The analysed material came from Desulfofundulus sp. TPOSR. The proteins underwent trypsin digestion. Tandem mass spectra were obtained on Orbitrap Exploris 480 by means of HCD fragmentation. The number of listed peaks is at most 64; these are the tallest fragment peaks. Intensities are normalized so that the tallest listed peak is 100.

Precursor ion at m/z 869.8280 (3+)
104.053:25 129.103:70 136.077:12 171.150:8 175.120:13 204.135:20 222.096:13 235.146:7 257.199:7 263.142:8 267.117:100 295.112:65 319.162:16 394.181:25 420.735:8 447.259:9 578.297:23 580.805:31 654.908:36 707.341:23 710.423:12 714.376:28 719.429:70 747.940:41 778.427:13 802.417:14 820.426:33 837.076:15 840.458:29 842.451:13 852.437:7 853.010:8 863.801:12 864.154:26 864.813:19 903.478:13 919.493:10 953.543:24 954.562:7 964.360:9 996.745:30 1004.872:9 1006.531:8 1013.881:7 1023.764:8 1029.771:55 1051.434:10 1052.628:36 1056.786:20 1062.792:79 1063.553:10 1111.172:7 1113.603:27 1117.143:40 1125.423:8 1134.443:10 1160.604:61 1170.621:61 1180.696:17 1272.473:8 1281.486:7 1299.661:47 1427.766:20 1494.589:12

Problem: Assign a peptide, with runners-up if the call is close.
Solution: RQEAILEIVKKEGPITGEQIAER
Probability: 0.99
Runners-up: none

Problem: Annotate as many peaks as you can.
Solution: y1 at 175.120, y7 at 802.417, y10 at 1113.603, y11 at 1170.621, y12 at 1299.661, y13 at 1427.766, y13(2+) at 714.376, y14(2+) at 778.427, b7 at 840.458, b7(2+) at 420.735, b8 at 953.543, b9 at 1052.628, b10 at 1180.696, b11(2+) at 654.908, b12(2+) at 719.429, b13(2+) at 747.940, b15(2+) at 853.010, b20(2+) at 1117.143, b12-H2O(2+) at 710.423, p-H2O(3+) at 863.801, p-NH3(3+) at 864.154

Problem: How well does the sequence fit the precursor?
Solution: The theoretical m/z is 869.8203, which gives an error of +8.8 ppm.

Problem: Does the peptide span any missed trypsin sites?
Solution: The number of missed sites is 3: after R1, K10 and K11.

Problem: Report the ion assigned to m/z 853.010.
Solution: What appears at m/z 853.010 is b15(2+), namely the first 15 residues (RQEAILEIVKKEGPI), charge 2+.